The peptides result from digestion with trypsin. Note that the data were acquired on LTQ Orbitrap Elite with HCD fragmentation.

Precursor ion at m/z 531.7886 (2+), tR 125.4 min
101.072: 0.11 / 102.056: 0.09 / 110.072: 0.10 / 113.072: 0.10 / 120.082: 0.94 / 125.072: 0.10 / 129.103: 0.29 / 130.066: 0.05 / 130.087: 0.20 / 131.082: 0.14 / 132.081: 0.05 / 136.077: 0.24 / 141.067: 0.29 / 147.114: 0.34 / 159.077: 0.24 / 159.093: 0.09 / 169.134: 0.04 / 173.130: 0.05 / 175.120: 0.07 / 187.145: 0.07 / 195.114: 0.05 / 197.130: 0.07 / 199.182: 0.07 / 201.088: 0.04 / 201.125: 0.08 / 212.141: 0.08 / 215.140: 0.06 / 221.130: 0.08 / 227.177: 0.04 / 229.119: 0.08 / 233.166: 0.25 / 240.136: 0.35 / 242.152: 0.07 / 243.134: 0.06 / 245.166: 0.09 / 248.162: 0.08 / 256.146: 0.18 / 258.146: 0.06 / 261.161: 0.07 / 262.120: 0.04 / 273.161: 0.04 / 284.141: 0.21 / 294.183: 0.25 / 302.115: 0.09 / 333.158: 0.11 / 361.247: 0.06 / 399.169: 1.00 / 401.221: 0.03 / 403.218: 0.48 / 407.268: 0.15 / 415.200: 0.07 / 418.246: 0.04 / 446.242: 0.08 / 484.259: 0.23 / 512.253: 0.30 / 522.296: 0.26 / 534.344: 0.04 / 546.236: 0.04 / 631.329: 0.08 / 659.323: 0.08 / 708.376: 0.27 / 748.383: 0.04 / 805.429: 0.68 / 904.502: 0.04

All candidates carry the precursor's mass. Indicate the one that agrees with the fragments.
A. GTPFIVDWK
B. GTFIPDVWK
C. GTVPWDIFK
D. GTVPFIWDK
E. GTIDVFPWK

Answer C: GTVPWDIFK. The matched b and y ions number 3 for A, 3 for B, 10 for C, 7 for D and 3 for E.

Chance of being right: 0.99
Ions assigned:
| m/z | ion |
|---|---|
| 120.082 | F immonium |
| 129.103 | y1-H2O |
| 130.087 | y1-NH3 |
| 131.082 | a2 |
| 141.067 | b2-H2O |
| 147.114 | y1 |
| 159.077 | b2 |
| 159.093 | W immonium |
| 169.134 | internal VP-CO |
| 173.130 | internal TV-CO |
| 197.130 | internal VP |
| 201.125 | internal TV |
| 229.119 | internal DI |
| 233.166 | internal IF-CO |
| 240.136 | b3-H2O |
| 256.146 | internal PW-CO |
| 258.146 | b3 |
| 261.161 | internal IF |
| 284.141 | internal PW |
| 294.183 | y2 |
| 302.115 | internal WD |
| 399.169 | internal PWD |
| 403.218 | y6²⁺ |
| 407.268 | y3 |
| 415.200 | internal WDI |
| 484.259 | internal TVPW |
| 512.253 | internal PWDI |
| 522.296 | y4 |
| 659.323 | internal PWDIF |
| 708.376 | y5 |
| 805.429 | y6 |
| 904.502 | y7 |